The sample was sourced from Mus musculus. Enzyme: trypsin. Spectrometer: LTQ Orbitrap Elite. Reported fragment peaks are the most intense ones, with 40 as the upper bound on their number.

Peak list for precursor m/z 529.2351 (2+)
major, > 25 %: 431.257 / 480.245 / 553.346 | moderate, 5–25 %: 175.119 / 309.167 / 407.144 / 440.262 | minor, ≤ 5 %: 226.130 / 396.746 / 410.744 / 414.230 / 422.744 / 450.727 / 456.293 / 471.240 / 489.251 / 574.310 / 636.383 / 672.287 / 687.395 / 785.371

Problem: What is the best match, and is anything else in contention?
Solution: S(+79.97)RT(+79.97)PPAIR [0.99]

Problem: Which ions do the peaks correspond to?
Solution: 175.119 y1; 456.293 y4; 553.346 y5; 636.383 y6-H3PO4; 396.746 y7-H3PO4²⁺; 226.130 b2-H3PO4; 407.144 b3-H3PO4; 672.287 b6-H3PO4; 785.371 b7-H3PO4; 480.245 prec-H3PO4²⁺

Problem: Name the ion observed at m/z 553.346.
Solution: m/z 553.346 represents y5, namely the last 5 residues (PPAIR), charge 1+.

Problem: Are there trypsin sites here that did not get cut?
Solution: Cleavage did not occur after R2; the total is 1.